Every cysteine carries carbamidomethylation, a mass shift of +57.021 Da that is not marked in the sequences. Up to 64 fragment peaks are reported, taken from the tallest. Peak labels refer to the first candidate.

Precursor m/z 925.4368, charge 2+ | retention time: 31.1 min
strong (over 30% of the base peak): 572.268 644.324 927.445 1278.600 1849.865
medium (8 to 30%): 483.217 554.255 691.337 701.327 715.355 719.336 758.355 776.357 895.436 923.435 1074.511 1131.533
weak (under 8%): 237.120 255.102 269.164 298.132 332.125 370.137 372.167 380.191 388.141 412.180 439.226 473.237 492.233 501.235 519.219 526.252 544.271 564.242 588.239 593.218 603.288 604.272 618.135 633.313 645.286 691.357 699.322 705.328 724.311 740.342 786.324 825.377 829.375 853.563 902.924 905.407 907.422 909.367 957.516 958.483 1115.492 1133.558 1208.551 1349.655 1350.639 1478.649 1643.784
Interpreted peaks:
644.324 y6
927.445 y9
1074.511 y10
1131.533 y11
1278.600 y12
825.377 y17²⁺
501.235 b6
572.268 b7
719.336 b8
776.357 b9
923.435 b10
412.180 b5-H2O
483.217 b6-H2O
554.255 b7-H2O
701.327 b8-H2O
758.355 b9-H2O
473.237 a6
544.271 a7
691.337 a8
895.436 a10
1849.865 p
Interpretation: SIDGGAAFGFPN(+0.98)APEEAAK
Reliability: 0.90
Other contenders: none in contention
PTMs: deamidation on N12
Chemical formula: C82H120N20O29
Monoisotopic mass: 1848.8530 Da
Intensity explained: 68%
Cleavages seen: 7 of 18
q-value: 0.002
From protein: Phospholipase D (LOC107779964, A0A1S3YUZ2)
Residues whose order the peaks leave open: S1-I2, D3-A6, P11-A13, P14-K19

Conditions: The sample was taken from Nicotiana benthamiana. Recorded for this sample: material: leaf; treatment: TurboID-EYFP-p14 (bait); extract: streptavidin enrichment of biotinylated proteins; dose: 200 µM biotin; time: 40 h post-infiltration plus 6 h biotin; method: timsTOF Pro 2, DDA. Protease: trypsin.